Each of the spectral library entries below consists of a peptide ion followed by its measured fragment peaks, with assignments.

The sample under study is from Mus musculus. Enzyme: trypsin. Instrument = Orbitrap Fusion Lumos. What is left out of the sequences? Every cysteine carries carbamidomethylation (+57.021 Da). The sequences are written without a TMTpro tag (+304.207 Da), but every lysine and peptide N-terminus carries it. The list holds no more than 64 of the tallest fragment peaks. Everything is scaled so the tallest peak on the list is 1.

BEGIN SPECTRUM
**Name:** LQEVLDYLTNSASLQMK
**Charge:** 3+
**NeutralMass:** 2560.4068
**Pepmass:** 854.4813
	101.071/0.039 [imm(Q)]
	102.056/0.029 [imm(E)]
	119.050/0.022
	136.076/0.687 [imm(Y)]
	159.077/0.021 [int(SA)]
	167.082/0.030
	173.130/0.039 [int(SL-CO)]
	197.130/0.023 [int(LT-H2O)]
	201.124/0.029 [int(SL)]
	202.083/0.055 [int(NS)]
	215.140/0.043 [int(LT)]
	216.099/0.062 [int(TN)]
	228.099/0.037
	229.120/0.060 [int(EV)]
	230.171/0.091
	242.152/0.029 [int(LQ)]
	249.161/0.038
	251.104/0.058 [int(DY-CO)]
	273.684/0.031
	279.099/0.044 [int(DY)]
	285.121/0.068 [int(TNS-H2O)]
	303.131/0.043 [int(TNS)]
	305.216/0.093 [whole tag]
	328.189/0.054 [int(VLD)]
	329.184/0.030 [int(LTN)]
	338.205/0.137
	346.710/0.037
	360.194/0.029
	373.742/0.033
	387.740/0.249
	388.292/0.036
	390.305/0.033 [a1]
	392.185/0.029 [int(LDY)]
	418.301/0.204 [b1]
	444.280/0.088
	451.322/0.511 [y1]
	475.222/0.023
	501.793/0.040
	546.359/0.197 [b2]
	582.363/0.485 [y2]
	647.412/0.047 [a3]
	674.410/0.027
	675.402/0.850 [b3]
	690.398/0.045
	692.412/0.070 [y3-H2O]
	693.395/0.167 [y3-NH3]
	710.422/0.308 [y3]
	746.477/0.070 [a4]
	756.461/0.027 [b4-H2O]
	773.450/0.030
	774.471/0.604 [b4]
	823.507/0.123 [y4]
	887.558/0.243 [b5]
	910.538/0.182 [y5]
	981.573/0.055 [y6]
	984.576/0.024 [b6-H2O]
	1001.586/0.024
	1002.583/1.000 [b6]
	1068.602/0.032 [y7]
	1137.645/0.070 [a7]
	1165.646/0.295 [b7]
	1182.661/0.023 [y8]
	1278.726/0.084 [b8]
	1279.732/0.084 [b8+i]
END SPECTRUM
Estimated probability: 0.99

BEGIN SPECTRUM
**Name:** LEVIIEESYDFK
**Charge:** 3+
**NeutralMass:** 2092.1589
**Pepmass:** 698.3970
	102.055/0.095 [imm(E)]
	119.050/0.014
	120.081/0.055 [imm(F)]
	136.076/0.345 [imm(Y)]
	171.077/0.013
	199.074/0.025
	199.181/0.024 [int(II-CO)]
	215.141/0.049 [int(IE-CO)]
	223.075/0.018
	223.109/0.085 [int(SY-CO)]
	227.177/0.010 [int(II)]
	230.172/0.078
	231.100/0.024 [int(EE-CO)]
	233.093/0.022 [int(SY-H2O)]
	233.182/0.015
	235.110/0.024
	241.083/0.051 [int(EE-H2O)]
	243.135/0.102 [int(IE)]
	251.103/0.049 [int(SY)]
	259.094/0.065 [int(EE)]
	279.099/0.040 [int(YD)]
	305.215/0.060 [whole tag]
	310.105/0.043
	323.711/0.011
	328.115/0.042
	356.219/0.014 [int(IIE)]
	366.132/0.037 [int(SYD)]
	372.178/0.021 [int(IEE)]
	380.249/0.059
	388.290/0.025
	390.305/0.031 [a1]
	418.301/0.096 [b1]
	431.161/0.013
	436.794/0.034
	450.318/0.021
	451.322/0.327 [y1]
	519.345/0.021 [a2]
	546.342/0.024
	547.343/0.379 [b2]
	547.450/0.020
	597.389/0.022
	598.391/0.340 [y2]
	618.417/0.073 [a3]
	619.428/0.011
	645.412/0.072
	646.412/0.962 [b3]
	695.411/0.019 [y3-H2O]
	712.412/0.014
	713.417/0.292 [y3]
	731.503/0.053 [a4]
	758.497/0.063
	759.497/1.000 [b4]
	844.585/0.016 [a5]
	871.571/0.014
	872.580/0.209 [b5]
	876.483/0.083 [y4]
	945.511/0.011 [y5-H2O]
	963.518/0.037 [y5]
	1001.627/0.074 [b6]
	1002.615/0.016
	1130.675/0.022 [b7]
	1199.693/0.040 [b8-H2O]
	1871.814/0.010
END SPECTRUM
Estimated probability: 0.99

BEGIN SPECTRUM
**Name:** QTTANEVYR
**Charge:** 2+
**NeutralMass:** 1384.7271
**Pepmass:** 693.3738
	136.077/0.138 [imm(Y)]
	175.120/0.314 [y1]
	188.712/0.040
	222.019/0.040
	230.171/0.047
	244.095/0.074
	315.130/0.047 [int(ANE)]
	321.157/0.113 [y2-NH3]
	338.182/0.081 [y2]
	360.184/0.054
	433.282/0.065
	437.253/0.130 [y3]
	440.997/0.043
	441.280/0.045
	534.324/0.053 [b2]
	566.296/0.075 [y4]
	706.411/0.059 [b4]
	751.374/0.077 [y6]
	820.451/0.137 [b5]
	852.420/0.085 [y7]
	949.500/0.158 [b6]
	953.463/0.088 [y8]
	1081.523/0.058
	1156.603/0.084
	1186.600/0.108
	1212.615/0.165
	1213.609/0.223
	1224.600/0.329
	1229.623/0.736
	1230.625/1.000
	1257.604/0.063
	1258.638/0.050
END SPECTRUM
Estimated probability: 0.99

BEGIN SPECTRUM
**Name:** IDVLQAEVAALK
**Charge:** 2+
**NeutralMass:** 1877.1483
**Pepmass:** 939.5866
	110.072/0.121
	116.116/0.077
	120.081/0.177
	136.076/0.134
	175.119/0.099
	201.125/0.088
	230.171/0.381
	242.153/0.095 [int(LQ)]
	245.055/0.087
	305.216/0.272 [whole tag]
	390.306/0.239 [a1]
	418.300/0.296 [b1]
	451.323/0.680 [y1]
	533.328/1.000 [b2]
	564.405/0.429 [y2]
	604.409/0.141 [a3]
	632.397/0.607 [b3]
	635.439/0.363 [y3]
	678.096/0.089
	706.477/0.350 [y4]
	745.482/0.558 [b4]
	805.550/0.176 [y5]
	873.538/0.572 [b5]
	934.584/0.149 [y6]
	944.583/0.293 [b6]
	1005.637/0.197 [y7]
	1073.624/0.463 [b7]
	1133.701/0.138 [y8]
	1172.689/0.151 [b8]
	1243.737/0.176 [b9]
	1314.749/0.122 [b10]
	1723.030/0.091
END SPECTRUM
Estimated probability: 0.99

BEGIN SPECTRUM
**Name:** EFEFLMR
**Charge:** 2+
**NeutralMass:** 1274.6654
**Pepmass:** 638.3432
	101.072/0.049
	102.056/0.063 [imm(E)]
	104.053/0.099 [imm(M)]
	110.072/0.072
	112.088/0.061 [imm(R-NH3)]
	115.087/0.039
	116.071/0.062
	120.081/0.392 [imm(F)]
	136.077/0.042
	158.093/0.095 [y1-NH3]
	159.093/0.035
	174.071/0.054
	175.120/0.584 [y1]
	217.138/0.049 [int(LM-CO)]
	230.171/0.154
	233.165/0.036 [int(FL-CO)]
	245.133/0.030 [int(LM)]
	261.162/0.048 [int(FL)]
	277.119/0.180 [int(FE)]
	278.136/0.050
	289.133/0.161 [y2-NH3]
	305.215/0.077 [whole tag]
	306.160/0.062 [y2]
	388.154/0.029
	388.291/0.046
	402.220/0.046 [y3-NH3]
	406.168/0.044
	406.265/0.050 [a1]
	418.303/0.036
	419.245/0.044 [y3]
	424.189/0.113 [int(FEF)]
	434.258/0.139 [b1]
	451.323/0.116
	531.384/0.058
	548.345/0.030
	549.284/0.043 [y4-NH3]
	554.246/0.049
	566.314/0.345 [y4]
	581.326/0.101 [b2]
	661.448/0.084
	662.431/0.033
	678.457/0.034
	682.379/0.064 [a3]
	695.360/0.033 [y5]
	702.326/0.041
	710.370/0.529 [b3]
	787.410/0.038
	815.408/0.030
	829.453/0.092
	842.426/0.258 [y6]
	857.439/0.283 [b4]
	970.526/0.069 [b5]
	1028.493/0.062
	1046.513/0.083
	1097.512/0.066
	1101.529/0.060
	1102.533/0.152
	1103.533/0.250
	1104.521/0.094
	1114.544/0.275
	1119.555/0.642
	1120.558/1.000
	1147.564/0.047
	1148.560/0.049
END SPECTRUM
Estimated probability: 0.99

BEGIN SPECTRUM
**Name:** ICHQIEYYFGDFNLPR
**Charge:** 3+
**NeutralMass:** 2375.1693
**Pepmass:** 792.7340
	101.071/0.306 [imm(Q)]
	102.056/0.065 [imm(E)]
	110.072/0.957 [imm(H)]
	120.081/0.245 [imm(F)]
	136.076/0.277 [imm(Y)]
	155.094/0.056
	175.120/0.129 [y1]
	197.130/0.061
	214.157/0.047
	230.172/0.096
	255.146/0.198 [y2-NH3]
	262.121/0.055 [int(FN)]
	266.126/0.076 [int(HQ)]
	270.103/0.040 [int(CH-CO)]
	272.173/0.220 [y2]
	293.112/0.040 [int(EY)]
	298.099/0.088 [int(CH)]
	299.140/0.054
	305.217/0.093 [whole tag]
	312.696/0.059
	320.126/0.082 [int(FGD)]
	344.203/0.288
	358.200/0.350 [b3²⁺]
	366.713/0.809
	385.260/0.058 [y3]
	390.307/0.088 [a1]
	408.232/0.240
	418.301/0.397 [b1]
	421.728/0.039
	422.230/1.000 [b4²⁺]
	423.227/0.058
	426.158/0.061 [int(CHQ)]
	435.326/0.043
	451.321/0.132
	456.260/0.139
	464.773/0.109
	478.773/0.120 [b5²⁺]
	482.274/0.051 [y4-NH3]
	487.324/0.078
	499.301/0.052 [y4]
	534.782/0.072 [b6-NH3²⁺]
	543.297/0.198 [b6²⁺]
	547.252/0.051
	550.336/0.111 [a2]
	577.316/0.045
	578.332/0.774 [b2]
	624.378/0.057
	625.322/0.049
	646.370/0.442 [y5]
	687.401/0.170 [a3]
	715.392/0.490 [b3]
	761.405/0.056 [y6]
	794.441/0.056
	818.417/0.246 [y7]
	843.456/0.058 [b4]
	965.490/0.250 [y8]
	1128.550/0.210 [y9]
	1291.616/0.165 [y10]
	1292.625/0.198 [y10+i]
	1403.628/0.040 [y11-NH3]
	1420.665/0.172 [y11]
	1422.648/0.050
	1533.752/0.077 [y12]
	1534.763/0.094 [y12+i]
END SPECTRUM
Estimated probability: 0.99